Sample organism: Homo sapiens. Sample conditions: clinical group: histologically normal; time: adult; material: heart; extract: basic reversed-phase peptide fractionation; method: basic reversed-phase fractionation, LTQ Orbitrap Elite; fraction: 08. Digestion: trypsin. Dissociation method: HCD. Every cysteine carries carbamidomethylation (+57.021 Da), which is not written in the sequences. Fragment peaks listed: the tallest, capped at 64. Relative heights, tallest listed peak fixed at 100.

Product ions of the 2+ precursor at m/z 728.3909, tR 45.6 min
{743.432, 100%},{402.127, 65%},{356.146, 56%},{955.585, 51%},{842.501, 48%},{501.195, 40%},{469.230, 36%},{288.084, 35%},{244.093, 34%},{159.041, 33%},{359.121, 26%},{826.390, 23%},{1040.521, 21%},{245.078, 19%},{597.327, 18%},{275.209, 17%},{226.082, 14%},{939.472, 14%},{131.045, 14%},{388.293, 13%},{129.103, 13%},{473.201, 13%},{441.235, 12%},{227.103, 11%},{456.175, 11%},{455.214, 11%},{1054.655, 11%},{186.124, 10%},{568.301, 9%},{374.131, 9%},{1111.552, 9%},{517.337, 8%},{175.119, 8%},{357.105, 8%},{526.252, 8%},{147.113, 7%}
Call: [Carbamyl]-DENVIVPEEIKK [confident, 99%]
Molecular formula: C63H106N16O23
Order not shown by the fragments: P7-E8
What each peak is:
y1-H2O	129.103
a1	131.045
y1	147.113
b1	159.041
internal EN-H2O	226.082
internal PE	227.103
internal EN	244.093
y2	275.209
b2	288.084
internal PEE	356.146
a3	374.131
y3	388.293
b3	402.127
internal VPEE	455.214
internal PEEI	469.230
a4	473.201
b4	501.195
y4	517.337
internal PEEIK	597.327
y6	743.432
y7	842.501
y8	955.585
y9	1054.655